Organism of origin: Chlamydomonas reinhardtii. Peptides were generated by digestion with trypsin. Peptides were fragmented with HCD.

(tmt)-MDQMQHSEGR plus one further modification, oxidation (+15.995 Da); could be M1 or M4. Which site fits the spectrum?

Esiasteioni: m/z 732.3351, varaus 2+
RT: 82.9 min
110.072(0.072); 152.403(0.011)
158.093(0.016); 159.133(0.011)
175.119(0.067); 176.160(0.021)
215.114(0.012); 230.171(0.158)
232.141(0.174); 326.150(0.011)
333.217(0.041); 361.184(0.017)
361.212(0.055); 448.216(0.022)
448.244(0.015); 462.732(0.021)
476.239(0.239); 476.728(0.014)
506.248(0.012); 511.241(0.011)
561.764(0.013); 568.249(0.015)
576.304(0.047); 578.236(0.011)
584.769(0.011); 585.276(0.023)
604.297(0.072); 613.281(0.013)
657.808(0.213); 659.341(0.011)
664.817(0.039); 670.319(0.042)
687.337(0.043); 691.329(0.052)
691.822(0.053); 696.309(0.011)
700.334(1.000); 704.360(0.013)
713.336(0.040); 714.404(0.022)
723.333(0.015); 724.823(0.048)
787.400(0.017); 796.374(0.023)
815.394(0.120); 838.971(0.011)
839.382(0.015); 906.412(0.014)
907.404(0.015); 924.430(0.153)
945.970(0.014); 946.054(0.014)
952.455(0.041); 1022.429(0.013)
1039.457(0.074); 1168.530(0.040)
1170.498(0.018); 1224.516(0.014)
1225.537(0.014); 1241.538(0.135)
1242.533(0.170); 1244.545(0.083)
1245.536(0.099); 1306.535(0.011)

The position is M4, as in (tmt)-MDQM(ox)QHSEGR. Compatible with b1 at 361.212, b2 at 476.239 and b3 at 604.297: M4. Not compatible: M1.

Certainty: almost certain
Explained peaks:
175.119: y1
232.141: y2
361.184: y3
448.216: y4
585.276: y5
713.336: y6
361.212: b1
476.239: b2
604.297: b3
158.093: y1-NH3
215.114: y2-NH3
568.249: y5-NH3
696.309: y6-NH3
796.374: y7-CH4SO
924.430: y8-CH4SO
1039.457: y9-CH4SO
687.337: b4-CH4SO
815.394: b5-CH4SO
952.455: b6-CH4SO
1168.530: b8-CH4SO
333.217: a1
448.244: a2
576.304: a3
700.334: parent-CH4SO^2
723.333: parent-H2O^2
110.072: imm(H)
230.171: intact tag